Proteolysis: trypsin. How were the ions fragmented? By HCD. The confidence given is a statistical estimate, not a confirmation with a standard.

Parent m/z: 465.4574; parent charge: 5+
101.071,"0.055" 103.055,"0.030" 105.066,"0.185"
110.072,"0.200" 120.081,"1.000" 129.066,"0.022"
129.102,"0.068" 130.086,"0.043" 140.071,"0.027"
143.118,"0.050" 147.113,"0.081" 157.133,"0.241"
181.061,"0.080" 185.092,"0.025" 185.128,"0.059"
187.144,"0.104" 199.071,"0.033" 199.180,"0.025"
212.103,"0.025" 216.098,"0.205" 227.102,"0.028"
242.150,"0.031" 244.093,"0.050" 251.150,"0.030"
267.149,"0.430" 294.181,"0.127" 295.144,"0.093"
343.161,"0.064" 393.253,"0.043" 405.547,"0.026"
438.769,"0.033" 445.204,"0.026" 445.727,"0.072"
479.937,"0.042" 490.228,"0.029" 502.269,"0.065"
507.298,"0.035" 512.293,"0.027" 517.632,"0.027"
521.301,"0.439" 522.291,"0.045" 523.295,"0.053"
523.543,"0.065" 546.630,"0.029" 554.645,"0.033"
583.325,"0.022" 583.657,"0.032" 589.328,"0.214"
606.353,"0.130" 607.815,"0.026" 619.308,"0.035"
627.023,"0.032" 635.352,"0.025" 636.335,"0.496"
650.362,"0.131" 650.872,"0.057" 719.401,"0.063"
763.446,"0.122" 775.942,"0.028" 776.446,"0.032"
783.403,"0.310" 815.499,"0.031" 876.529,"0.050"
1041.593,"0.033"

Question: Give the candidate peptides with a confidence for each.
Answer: SQQTISQLHSTVHLIEFARK
Estimated confidence: 0.99
Not ruled out: none

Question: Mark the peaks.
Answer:
- immonium F, 120.081
- y15^3+, 589.328
- b2, 216.098
- immonium H, 110.072
- y5, 650.362
- y6, 763.446
- y1, 147.113
- y1-H2O, 129.102
- y12^2+, 719.401
- y11^2+, 650.872
- immonium Q, 101.071
- y7, 876.529
- y1-NH3, 130.086
- y12^3+, 479.937
- y8^2+, 507.298
- b2-NH3, 199.071
- y7^2+, 438.769
- y16^3+, 627.023
- y13^2+ isotope, 776.446
- y13^2+, 775.942
- y13^3+, 517.632
- b4, 445.204

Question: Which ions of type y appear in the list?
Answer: y1, y5, y6, y7, y8, y11, y12, y13, y15 and y16.

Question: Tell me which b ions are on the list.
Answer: b2 and b4.